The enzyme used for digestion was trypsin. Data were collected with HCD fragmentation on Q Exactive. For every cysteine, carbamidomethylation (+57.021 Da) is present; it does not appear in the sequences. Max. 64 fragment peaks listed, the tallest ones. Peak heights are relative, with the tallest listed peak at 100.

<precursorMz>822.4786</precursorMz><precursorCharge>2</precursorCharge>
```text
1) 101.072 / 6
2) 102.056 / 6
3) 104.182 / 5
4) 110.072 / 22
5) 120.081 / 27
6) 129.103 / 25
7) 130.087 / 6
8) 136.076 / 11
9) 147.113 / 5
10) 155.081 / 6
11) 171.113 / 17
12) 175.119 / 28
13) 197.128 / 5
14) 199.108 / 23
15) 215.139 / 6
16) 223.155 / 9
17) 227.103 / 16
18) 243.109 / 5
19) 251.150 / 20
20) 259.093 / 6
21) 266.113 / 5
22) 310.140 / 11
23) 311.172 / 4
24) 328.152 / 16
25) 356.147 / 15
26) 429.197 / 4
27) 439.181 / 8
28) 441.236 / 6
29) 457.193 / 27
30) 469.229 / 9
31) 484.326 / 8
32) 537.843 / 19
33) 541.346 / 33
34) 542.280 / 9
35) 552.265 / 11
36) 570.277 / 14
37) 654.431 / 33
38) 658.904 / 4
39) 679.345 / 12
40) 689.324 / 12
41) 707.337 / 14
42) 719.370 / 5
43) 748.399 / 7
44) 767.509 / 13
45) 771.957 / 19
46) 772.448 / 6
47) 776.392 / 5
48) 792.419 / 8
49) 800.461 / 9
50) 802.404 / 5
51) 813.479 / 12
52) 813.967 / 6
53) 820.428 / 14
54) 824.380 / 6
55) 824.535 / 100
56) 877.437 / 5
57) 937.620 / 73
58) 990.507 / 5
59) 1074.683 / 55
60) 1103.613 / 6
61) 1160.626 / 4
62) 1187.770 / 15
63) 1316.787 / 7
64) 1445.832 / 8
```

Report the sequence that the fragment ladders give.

Taking the precursor at m/z 822.4786 with its charge of 2+, we get a neutral mass of 1642.943 Da.

Start at 19.018 (water plus a proton) and follow the y series from the C-terminus:
y1 175.119: +156.101 = R
y 484.326: +309.207 = residues not identified by this step
y 541.346: +57.020 = G
y 654.431: +113.085 = L/I
y 767.509: +113.078 = L/I
y 824.535: +57.026 = G
y 937.620: +113.085 = L/I
y 1074.683: +137.063 = H
y 1187.770: +113.087 = L/I
The whole peptide (MH+) lies 456.18 above the last y ion, matching residues not identified by this step

Series: b; read from: N-terminus; start: a proton (1.007):
b2 199.108: +198.101 = a gap that could be P + T
b3 328.152: +129.044 = E
b4 457.193: +129.041 = E
b5 570.277: +113.084 = L/I
b6 707.337: +137.060 = H
b7 820.428: +113.091 = L/I
b8 877.437: +57.009 = G
b9 990.507: +113.070 = L/I
b11 1160.626: +170.119 = a gap that could be A + V, or G + L/I

So far the sequence reads <gap 198.101>EELHLGLLG<gap 309.207>R, with masses in place of the unread parts. L = Leu or Ile.

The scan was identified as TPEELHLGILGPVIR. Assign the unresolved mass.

198.101 Da is TP, whose residues add up to 198.100.
309.207 Da is PVI, whose residues add up to 309.205.
Total: 1642.941 Da calculated, 1642.943 Da from the precursor.

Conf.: almost certain, 99%
Labelled peaks:
102.056 → immonium E
110.072 → immonium H
155.081 → GP internal
171.113 → a2
175.119 → y1
197.128 → PV internal
199.108 → b2
223.155 → LH-CO internal
227.103 → PE internal
251.150 → LH internal
259.093 → EE internal
310.140 → b3-H2O
328.152 → b3
356.147 → PEE internal
429.197 → a4
439.181 → b4-H2O
457.193 → b4
469.229 → PEEL internal
484.326 → y4
537.843 → y10²⁺
541.346 → y5
542.280 → a5
552.265 → b5-H2O
570.277 → b5
654.431 → y6
658.904 → y12²⁺
679.345 → a6
689.324 → b6-H2O
707.337 → b6
719.370 → PEELHL internal
767.509 → y7
771.957 → y14²⁺
802.404 → b7-H2O
813.479 → p-H2O²⁺
813.967 → p-NH3²⁺
820.428 → b7
824.535 → y8
877.437 → b8
937.620 → y9
990.507 → b9
1074.683 → y10
1103.613 → b10
1160.626 → b11
1187.770 → y11
1316.787 → y12
1445.832 → y13